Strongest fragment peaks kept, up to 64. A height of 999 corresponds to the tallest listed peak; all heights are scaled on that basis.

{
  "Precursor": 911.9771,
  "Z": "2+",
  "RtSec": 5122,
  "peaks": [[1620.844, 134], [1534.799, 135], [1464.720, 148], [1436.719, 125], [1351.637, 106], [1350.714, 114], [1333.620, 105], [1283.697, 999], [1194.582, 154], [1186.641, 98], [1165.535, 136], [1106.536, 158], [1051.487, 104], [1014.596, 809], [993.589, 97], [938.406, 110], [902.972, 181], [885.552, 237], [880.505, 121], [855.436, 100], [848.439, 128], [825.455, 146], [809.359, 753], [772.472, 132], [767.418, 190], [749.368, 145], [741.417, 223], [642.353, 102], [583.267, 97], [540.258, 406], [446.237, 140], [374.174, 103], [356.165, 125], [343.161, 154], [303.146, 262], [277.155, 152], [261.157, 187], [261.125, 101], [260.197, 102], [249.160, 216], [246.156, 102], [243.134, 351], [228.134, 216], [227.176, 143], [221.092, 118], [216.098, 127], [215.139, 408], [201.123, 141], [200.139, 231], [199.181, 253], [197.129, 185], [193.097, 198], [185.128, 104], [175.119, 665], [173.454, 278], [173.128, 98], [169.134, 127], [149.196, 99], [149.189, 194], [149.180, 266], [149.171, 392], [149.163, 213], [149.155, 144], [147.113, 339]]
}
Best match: GYYRPGDEINVSLIAR
ID confidence: almost certain
Close rivals: none
Elemental formula: C81H127N23O25
Monoisotopic mass: 1821.9373 Da
Precursor error: +1.3 ppm
Explained intensity: 58%
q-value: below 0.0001
Source protein: Alpha-2-macroglobulin family protein (HMPREF0397_0223, D5RAI8)
Location: 389-404
Protein's organism: Fusobacterium nucleatum
Fragment ions: int. SL-CO 173.128, y1 175.119, int. IA 185.128, a2 193.097, int. LI-CO 199.181, int. IN-CO 200.139, int. SL 201.123, int. EI-CO 215.139, b2 221.092, int. LI 227.176, int. IN 228.134, int. EI 243.134, y2 246.156, a3 356.165, b4 540.258, b10²⁺ 583.267, y12²⁺ 642.353, y7 772.472, b7 809.359, y8 885.552, prec-H2O²⁺ 902.972, b8 938.406, y9 1014.596, b9 1051.487, b10 1165.535, y11 1186.641, y12 1283.697, b12-H2O 1333.620, b12 1351.637, a13 1436.719, b13 1464.720

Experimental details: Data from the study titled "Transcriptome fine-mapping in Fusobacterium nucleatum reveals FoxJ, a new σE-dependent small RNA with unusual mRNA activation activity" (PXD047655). The material is from Fusobacterium nucleatum subsp. nucleatum ATCC 23726. Experimental condition: strain: ATCC 23726; material: cells; genome: NZ_CP028109.1. For digestion, trypsin was used. Which instrument and fragmentation? Orbitrap Fusion and HCD.